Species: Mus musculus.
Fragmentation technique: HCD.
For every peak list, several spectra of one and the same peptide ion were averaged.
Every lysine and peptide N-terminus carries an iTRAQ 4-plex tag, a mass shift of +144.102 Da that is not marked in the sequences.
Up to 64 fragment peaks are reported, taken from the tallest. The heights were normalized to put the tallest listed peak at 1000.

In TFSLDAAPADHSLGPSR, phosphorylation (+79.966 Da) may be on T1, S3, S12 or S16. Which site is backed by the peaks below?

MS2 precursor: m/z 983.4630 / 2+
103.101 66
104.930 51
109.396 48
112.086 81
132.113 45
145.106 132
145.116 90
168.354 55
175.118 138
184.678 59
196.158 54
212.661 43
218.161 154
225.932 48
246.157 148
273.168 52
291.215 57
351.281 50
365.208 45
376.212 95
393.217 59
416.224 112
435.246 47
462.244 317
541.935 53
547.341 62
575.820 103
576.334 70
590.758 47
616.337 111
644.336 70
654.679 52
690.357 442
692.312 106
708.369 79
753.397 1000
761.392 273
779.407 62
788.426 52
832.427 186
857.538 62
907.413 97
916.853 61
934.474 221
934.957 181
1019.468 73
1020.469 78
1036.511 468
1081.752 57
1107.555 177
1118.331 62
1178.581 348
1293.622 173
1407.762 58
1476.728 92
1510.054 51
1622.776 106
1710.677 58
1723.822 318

The modification is assigned to S3: TFS[Phospho]LDAAPADHSLGPSR. Modification at S3 explains b1 at 246.157 and b2 at 393.217; modification at T1 does not. With the modification on S3 there is a fit to y7 at 753.397, y10 at 1036.511 and y12 at 1178.581; with it on S12 there is not. The ion evidence from y7 at 753.397, y10 at 1036.511 and y12 at 1178.581 matches a modified S3 and not a modification on S16.

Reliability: 0.99
Ions assigned: 753.397 = y7, 1036.511 = y10, 690.357 = b5-H3PO4, 1178.581 = y12, 462.244 = b3-H3PO4, 761.392 = b6-H3PO4, 934.474 = parent-H3PO4^2, 832.427 = b7-H3PO4, 1107.555 = y11, 1293.622 = y13, 218.161 = a1, 246.157 = b1, 175.118 = y1, 145.106 = intact tag, 416.224 = y4, 616.337 = y6, 1622.776 = y16-H3PO4, 112.086 = R-NH3 immonium, 393.217 = b2